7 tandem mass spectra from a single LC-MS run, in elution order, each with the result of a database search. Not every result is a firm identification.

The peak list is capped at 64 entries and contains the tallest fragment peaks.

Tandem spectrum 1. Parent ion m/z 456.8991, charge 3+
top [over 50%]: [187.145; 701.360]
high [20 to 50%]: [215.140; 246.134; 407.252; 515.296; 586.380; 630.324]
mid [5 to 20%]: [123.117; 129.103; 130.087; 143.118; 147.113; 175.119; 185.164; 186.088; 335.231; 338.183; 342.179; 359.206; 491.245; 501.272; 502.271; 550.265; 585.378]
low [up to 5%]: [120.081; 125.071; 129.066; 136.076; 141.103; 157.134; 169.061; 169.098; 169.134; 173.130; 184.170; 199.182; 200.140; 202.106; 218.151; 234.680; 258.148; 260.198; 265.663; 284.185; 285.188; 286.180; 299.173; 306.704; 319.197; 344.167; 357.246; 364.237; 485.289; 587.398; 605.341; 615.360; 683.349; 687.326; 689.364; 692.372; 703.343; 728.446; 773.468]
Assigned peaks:
129.103	y1-18
130.087	y1-17
147.113	y1
200.140	y2-18
218.151	y2
319.197	y3
491.245	y5
Assignment: (+57.02)-SEHPGLSIGDTAK
Reliability: 25%
Other contenders: SEH(+57.02)PGLSIGDTAK (5%)
Same sequence; the site is what is uncertain.

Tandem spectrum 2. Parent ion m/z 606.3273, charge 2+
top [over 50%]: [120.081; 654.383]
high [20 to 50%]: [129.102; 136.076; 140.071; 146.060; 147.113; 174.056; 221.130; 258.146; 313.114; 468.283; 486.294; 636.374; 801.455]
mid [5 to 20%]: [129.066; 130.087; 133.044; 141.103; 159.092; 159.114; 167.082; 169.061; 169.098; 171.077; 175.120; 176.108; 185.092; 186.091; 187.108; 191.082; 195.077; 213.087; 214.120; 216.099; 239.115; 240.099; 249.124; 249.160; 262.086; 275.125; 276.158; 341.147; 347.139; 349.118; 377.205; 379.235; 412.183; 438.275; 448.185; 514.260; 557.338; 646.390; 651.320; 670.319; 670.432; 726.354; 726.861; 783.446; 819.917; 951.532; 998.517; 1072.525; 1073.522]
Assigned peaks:
120.081	immonium F
129.066	internal GA
129.102	y1-18
130.087	y1-17
141.103	internal PA-28
147.113	y1
169.098	internal PA
214.120	b2
258.146	y2-18
276.158	y2
379.235	internal PAPI
468.283	y4-18
486.294	y4
557.338	y5
636.374	y6-18
654.383	y6
726.354	b8
783.446	y7-18
801.455	y7
998.517	y10
Assignment: VNS(-18.01)GAFPAPIEK
Reliability: 85%

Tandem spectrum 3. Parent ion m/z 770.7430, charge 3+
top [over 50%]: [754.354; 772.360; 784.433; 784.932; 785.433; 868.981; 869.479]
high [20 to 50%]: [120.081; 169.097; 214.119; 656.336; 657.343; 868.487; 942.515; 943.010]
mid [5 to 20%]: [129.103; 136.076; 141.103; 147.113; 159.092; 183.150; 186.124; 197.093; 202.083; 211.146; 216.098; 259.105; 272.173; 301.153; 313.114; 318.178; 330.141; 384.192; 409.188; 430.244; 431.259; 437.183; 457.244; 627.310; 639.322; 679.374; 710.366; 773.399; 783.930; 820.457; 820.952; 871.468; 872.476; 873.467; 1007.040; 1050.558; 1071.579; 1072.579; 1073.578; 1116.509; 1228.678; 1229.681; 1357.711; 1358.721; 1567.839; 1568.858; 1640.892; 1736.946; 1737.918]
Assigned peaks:
120.081	immonium F
186.124	a2
197.093	b2-17
214.119	b2
272.173	y2
301.153	b3
430.244	y4
656.336	y6
783.930	y14^2
784.433	y7
871.468	y8
1071.579	y10
Assignment: VNSGAFPAPIEK(+27.99)SISKPEGTPR
Reliability: 35%

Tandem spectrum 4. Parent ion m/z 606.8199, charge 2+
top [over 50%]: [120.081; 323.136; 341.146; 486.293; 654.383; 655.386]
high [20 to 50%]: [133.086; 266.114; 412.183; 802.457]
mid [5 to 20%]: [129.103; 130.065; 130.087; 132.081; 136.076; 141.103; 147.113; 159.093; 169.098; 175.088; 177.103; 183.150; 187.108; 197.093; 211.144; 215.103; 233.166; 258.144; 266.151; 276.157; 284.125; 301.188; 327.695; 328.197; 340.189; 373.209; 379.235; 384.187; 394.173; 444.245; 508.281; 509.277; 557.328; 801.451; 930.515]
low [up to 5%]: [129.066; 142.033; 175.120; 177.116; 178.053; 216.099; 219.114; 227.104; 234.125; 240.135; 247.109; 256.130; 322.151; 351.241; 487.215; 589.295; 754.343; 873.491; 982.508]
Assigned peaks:
120.081	immonium F
129.066	internal GA
129.103	y1-18
130.087	y1-17
147.113	y1
169.098	a2
183.150	internal PI-28
197.093	b2
211.144	internal PI
216.099	internal SGA
219.114	internal AF
256.130	a3
258.144	y2-18
266.114	b3-18
266.151	internal PAP
276.157	y2
284.125	b3
323.136	b4-18
327.695	y6^2
340.189	internal PIE
341.146	b4
379.235	internal PAPI
384.187	a5
394.173	b5-18
412.183	b5
486.293	y4
508.281	internal PAPIE
557.328	y5
654.383	y6
801.451	y7
Assignment: VN(-17.03)SGAFPAPIEK
Reliability: 75%

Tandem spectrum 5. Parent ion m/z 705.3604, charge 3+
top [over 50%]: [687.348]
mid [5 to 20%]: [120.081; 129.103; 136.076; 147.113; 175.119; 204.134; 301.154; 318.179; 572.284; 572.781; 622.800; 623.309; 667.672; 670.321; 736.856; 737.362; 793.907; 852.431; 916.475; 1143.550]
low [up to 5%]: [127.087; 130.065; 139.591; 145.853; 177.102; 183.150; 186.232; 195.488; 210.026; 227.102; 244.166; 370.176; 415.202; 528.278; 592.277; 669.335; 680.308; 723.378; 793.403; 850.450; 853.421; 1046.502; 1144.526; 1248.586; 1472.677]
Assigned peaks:
120.081	immonium F
175.119	y1
415.202	b4
528.278	b5
572.781	y10^2
623.309	y11^2
667.672	y18^3
737.362	y13^2
793.907	y14^2
850.450	y15^2
853.421	y7
1144.526	y10
Assignment: IP(+15.99)GMLIIDTPGHESFSN(+0.98)LR
Reliability: 15%
Other contenders: IPGM(+15.99)LIIDTPGHESFSN(+0.98)LR (10%)
Same sequence; the site is what is uncertain.

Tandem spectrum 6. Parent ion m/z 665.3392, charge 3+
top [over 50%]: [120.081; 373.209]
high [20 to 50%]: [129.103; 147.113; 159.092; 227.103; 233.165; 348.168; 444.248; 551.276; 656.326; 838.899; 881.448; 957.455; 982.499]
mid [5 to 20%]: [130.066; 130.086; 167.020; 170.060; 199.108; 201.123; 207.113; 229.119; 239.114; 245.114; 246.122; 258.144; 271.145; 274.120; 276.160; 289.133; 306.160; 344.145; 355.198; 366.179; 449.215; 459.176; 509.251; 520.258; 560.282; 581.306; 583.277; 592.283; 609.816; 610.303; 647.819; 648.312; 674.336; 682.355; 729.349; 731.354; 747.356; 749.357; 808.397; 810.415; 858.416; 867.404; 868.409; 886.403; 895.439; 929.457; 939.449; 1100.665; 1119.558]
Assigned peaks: no assignments
Assignment: no peptide assigned

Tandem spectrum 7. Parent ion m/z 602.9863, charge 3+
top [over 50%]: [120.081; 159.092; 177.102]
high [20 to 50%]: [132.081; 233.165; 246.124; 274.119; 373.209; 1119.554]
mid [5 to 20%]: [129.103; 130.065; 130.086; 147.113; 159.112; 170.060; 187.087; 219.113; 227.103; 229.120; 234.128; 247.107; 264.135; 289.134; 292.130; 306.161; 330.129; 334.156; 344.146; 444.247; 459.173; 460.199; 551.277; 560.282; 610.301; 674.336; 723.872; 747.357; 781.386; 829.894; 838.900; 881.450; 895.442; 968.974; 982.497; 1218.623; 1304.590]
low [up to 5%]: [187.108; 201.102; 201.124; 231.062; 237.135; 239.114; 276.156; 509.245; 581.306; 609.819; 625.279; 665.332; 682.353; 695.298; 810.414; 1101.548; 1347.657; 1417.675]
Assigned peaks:
129.103	y1-18
130.086	y1-17
147.113	y1
201.124	b2
276.156	y2
551.277	y9-18^2
560.282	y9^2
674.336	y11^2
829.894	b14^2
1101.548	y9-18
1119.554	y9
1347.657	y11
Assignment: LSKEDIERMVQEAEK selected as M+2
Reliability: 45%

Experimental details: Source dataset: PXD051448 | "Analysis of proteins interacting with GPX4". This one is from Homo sapiens. Cells lysed in NP40 buffer with protease/phosphatase inhibitors; 250 µg lysate incubated with anti-Flag magnetic beads, washed, bound proteins resolved by SDS-PAGE; LC-MS/MS on LTQ Orbitrap. Sample conditions: strain: HEK293T; material: cell lysate; genotype: empty vector; extract: anti-Flag immunoprecipitation. For digestion, trypsin was used. Fragmentation by HCD; spectra measured on LTQ Orbitrap.